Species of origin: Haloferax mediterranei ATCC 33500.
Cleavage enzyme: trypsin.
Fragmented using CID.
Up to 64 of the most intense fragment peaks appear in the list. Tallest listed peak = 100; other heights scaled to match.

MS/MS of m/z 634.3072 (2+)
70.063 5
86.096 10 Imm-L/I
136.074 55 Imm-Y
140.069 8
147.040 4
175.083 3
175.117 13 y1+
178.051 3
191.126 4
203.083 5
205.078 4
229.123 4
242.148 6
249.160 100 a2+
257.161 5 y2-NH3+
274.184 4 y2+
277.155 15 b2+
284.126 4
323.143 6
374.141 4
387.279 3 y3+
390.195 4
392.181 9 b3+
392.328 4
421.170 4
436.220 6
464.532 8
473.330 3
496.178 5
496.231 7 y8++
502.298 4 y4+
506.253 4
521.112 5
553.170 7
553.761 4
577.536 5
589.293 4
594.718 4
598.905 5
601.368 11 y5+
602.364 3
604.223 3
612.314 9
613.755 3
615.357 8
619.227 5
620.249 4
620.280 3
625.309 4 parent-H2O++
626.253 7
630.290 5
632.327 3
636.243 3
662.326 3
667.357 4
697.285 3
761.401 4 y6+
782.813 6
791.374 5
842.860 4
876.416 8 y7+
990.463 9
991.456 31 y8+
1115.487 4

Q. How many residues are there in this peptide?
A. The peptide has 10 residues.

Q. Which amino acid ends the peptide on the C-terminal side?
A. Arginine, symbol R.

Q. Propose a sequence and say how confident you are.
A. YIDN[Deamidated]C[Carbamidomethyl]VDIVR
Probability correct: 99%
Alternatives: none in contention

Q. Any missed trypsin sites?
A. No missed sites.